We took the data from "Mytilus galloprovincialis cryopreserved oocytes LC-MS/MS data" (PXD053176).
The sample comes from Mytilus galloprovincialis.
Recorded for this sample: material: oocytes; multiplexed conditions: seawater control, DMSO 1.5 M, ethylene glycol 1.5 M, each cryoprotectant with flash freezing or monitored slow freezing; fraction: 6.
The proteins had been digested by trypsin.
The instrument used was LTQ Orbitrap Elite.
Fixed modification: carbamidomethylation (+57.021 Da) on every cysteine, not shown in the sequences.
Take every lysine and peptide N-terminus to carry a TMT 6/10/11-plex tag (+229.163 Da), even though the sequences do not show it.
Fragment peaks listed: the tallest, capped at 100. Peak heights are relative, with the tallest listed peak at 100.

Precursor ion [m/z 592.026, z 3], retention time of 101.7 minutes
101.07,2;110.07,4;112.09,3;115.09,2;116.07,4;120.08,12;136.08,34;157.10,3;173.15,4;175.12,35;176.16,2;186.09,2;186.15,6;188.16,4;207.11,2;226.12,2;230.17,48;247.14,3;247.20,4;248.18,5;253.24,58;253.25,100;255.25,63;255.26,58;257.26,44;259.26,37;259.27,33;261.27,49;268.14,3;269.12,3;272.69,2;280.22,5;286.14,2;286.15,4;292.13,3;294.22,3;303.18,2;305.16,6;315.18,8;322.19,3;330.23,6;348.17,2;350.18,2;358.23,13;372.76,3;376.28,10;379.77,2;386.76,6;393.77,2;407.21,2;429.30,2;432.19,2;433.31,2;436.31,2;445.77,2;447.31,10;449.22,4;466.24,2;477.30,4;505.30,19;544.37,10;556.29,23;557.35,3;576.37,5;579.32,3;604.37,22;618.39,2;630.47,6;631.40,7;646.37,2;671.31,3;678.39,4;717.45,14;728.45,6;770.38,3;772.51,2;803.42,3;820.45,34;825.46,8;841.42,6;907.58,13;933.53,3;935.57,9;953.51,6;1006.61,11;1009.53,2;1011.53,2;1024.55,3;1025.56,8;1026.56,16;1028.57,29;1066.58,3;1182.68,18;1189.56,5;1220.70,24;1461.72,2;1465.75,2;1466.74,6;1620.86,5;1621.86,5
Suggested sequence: RVYGDIIPSPAK, probability 0.90
Modifications: only the fixed ones | Monoisotopic mass: 1773.0554 Da | Cleavages seen: 7 of 11 | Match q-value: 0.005 | Order taken from the database: R1-D5
Peak annotations:
112.09 imm R-NH3
136.08 imm Y
230.17 intact tag
272.69 y3++
376.28 y1
447.31 y2
544.37 y3
631.40 y4
728.45 y5
803.42 b5-NH3
820.45 b5
933.53 b6